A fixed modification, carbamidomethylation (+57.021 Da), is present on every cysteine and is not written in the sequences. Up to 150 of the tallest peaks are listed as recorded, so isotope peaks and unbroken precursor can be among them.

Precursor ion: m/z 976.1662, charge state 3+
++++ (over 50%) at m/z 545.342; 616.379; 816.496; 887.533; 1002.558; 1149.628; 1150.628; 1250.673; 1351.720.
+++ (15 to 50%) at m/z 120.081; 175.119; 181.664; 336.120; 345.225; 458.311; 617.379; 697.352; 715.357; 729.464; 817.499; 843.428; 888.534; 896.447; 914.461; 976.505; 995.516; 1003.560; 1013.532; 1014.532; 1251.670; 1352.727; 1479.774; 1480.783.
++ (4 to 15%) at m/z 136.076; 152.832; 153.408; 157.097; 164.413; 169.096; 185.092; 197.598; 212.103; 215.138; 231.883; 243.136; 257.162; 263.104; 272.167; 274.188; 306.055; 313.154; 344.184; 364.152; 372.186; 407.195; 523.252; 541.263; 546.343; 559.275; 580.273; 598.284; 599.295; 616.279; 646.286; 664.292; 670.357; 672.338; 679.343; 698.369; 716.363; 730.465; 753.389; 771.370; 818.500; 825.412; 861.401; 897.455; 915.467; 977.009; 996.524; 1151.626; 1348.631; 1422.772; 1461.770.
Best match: ELTGGTGVQAVYDGVGATTFDASLASLAVR
Match probability: 99%
Mods: none
Chemical formula: C127H204N34O45
Matched intensity: 83%
Backbone bonds with an ion: 23 of 29
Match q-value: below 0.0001
Source protein: Probable quinone reductase Qor (NADPH:quinone reductase) (Zeta-crystallin homolog protein) (qor, O53146)
Residues: 206-235
Organism: Mycobacterium tuberculosis
Fragment ions: Imm-F 120.081, Imm-Y 136.076, internal-GV 157.097, y1+ 175.119, a2+ 215.138, b2+ 243.136, y2-NH3+ 257.162, internal-FD 263.104, y2+ 274.188, internal-YDG 336.120, b3+ 344.184, y3+ 345.225, internal-TFD 364.152, y4+ 458.311, b6-H2O+ 541.263, y5+ 545.342, y5+ M+1 546.343, b6+ 559.275, b7-H2O+ 598.284, y6+ 616.379, y6+ M+1 617.379, b8-H2O+ 697.352, b8+ 715.357, b8+ M+1 716.363, y7+ 729.464, y7+ M+1 730.465, y8+ 816.496, y8+ M+1 817.499, y8+ M+2 818.500, b9-H2O+ 825.412, b9+ 843.428, y9+ 887.533, y9+ M+1 888.534, b10-H2O+ 896.447, b10-H2O+ M+1 897.455, b10+ 914.461, b10+ M+1 915.467, b11-H2O+ 995.516, b11-H2O+ M+1 996.524, y10+ 1002.558, y10+ M+1 1003.560, b11+ 1013.532, b11+ M+1 1014.532, y11+ 1149.628, y11+ M+1 1150.628, y11+ M+2 1151.626, y12+ 1250.673, y12+ M+1 1251.670, b14+ 1348.631, y13+ 1351.720, y13+ M+1 1352.727, y14+ 1422.772, y15-H2O+ 1461.770, y15+ 1479.774, y15+ M+1 1480.783

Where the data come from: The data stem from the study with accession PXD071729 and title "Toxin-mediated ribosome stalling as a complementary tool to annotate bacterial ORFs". Sampled organism(s): Mycobacterium tuberculosis H37Rv. Proteins were proteolysed with trypsin. Acquisition instrument: Orbitrap Eclipse.